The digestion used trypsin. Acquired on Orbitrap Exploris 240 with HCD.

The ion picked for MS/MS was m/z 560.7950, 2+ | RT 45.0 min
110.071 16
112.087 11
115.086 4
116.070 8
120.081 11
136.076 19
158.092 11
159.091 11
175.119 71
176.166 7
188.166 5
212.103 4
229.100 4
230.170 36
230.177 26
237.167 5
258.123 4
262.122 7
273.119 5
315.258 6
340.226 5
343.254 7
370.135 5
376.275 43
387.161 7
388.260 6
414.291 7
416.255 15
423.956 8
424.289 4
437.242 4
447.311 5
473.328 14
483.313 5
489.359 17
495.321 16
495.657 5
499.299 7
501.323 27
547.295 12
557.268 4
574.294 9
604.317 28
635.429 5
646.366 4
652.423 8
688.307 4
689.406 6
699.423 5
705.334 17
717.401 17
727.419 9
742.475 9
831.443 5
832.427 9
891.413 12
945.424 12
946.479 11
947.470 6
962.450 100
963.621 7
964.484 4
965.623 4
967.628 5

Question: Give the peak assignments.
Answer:
- y1 +R, 175.119
- y5, 574.294
- y6 +M, 705.334
- b1 +(+229.16)-W, 416.255
- b2 +M, 547.295
- b3 +G, 604.317
- b4 +L, 717.401
- b5 +N, 831.443
- b6 +D, 946.479
- y1-NH3, 158.092
- y2-NH3, 273.119
- y3-NH3, 387.161
- y5-NH3, 557.268
- y6-NH3, 688.307
- a1, 388.260
- a4, 689.406
- Imm-R-NH3, 112.087
- Imm-W, 159.091
- whole tag, 230.170

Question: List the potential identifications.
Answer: (+229.16)-WMGLNDR, 99%

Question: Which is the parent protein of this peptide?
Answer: Gamma-crystallin S (Crygs, O35486), residues 73 to 79.

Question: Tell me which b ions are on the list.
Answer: b1, b2, b3, b4, b5 and b6.

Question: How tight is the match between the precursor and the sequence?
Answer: The m/z calculates to 560.7922, so the error is +5.0 ppm.